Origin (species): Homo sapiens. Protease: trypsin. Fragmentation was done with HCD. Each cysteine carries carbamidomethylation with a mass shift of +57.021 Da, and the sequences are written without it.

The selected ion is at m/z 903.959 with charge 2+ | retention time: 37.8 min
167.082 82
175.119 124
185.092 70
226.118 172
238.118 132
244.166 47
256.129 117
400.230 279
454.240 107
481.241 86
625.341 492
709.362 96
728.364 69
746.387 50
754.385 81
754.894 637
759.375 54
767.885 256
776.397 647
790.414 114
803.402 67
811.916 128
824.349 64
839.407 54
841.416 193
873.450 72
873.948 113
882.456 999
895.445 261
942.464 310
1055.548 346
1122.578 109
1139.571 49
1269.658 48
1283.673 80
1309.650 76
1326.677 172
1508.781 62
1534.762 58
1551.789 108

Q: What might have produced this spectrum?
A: PSAPQGGR[+0.9840]LTSEPQPQR - very high, 99%

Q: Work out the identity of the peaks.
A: y_14^2 776.397, y_5 625.341, y_9 1055.548, y_8 942.464, y_3 400.230, p-NH3^2 895.445, y_14-NH3^2 767.885, y_7 841.416, int. PQ 226.118, y_12 1326.677, b_3-H2O 238.118, y_15^2 811.916, y_1 175.119, b_3 256.129, y_14 1551.789, b_5 481.241, b_2-H2O 167.082, y_6 754.385, y_12-NH3 1309.650, b_2 185.092, y_15-NH3^2 803.402, y_14-NH3 1534.762, y_11 1269.658